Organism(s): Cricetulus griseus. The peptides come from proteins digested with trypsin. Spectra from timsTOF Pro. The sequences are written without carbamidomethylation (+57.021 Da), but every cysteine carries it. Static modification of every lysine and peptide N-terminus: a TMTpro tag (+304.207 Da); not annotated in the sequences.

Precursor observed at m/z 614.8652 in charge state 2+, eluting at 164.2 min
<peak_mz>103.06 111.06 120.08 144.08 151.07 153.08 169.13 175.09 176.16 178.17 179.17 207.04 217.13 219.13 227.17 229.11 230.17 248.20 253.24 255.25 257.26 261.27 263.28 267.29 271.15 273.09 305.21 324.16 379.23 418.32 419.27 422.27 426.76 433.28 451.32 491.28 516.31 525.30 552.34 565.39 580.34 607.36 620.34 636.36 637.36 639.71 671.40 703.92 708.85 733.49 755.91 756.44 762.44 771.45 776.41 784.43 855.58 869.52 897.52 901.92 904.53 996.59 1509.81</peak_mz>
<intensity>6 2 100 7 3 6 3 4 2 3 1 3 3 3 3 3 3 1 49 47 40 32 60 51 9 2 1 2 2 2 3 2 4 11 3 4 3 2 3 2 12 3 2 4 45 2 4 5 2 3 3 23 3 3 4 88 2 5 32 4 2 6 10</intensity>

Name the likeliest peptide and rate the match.
QFGFIVLT - 0.95

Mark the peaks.
imm F (120.08); b1 (433.28); a2 (552.34); b2 (580.34); b3-NH3 (620.34); b3 (637.36); a4 (756.44); b4 (784.43); a5 (869.52); b5 (897.52); b6 (996.59)

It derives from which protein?
Small ribosomal subunit protein uS8 (I79_004126, G3H1U3), residues 98 to 105 (other genes whose proteins hold it: 3).

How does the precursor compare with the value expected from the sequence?
Expected m/z 614.8667; deviation -2.4 ppm.

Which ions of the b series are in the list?
b1, b2, b3, b4, b5 and b6.

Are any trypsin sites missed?
Zero.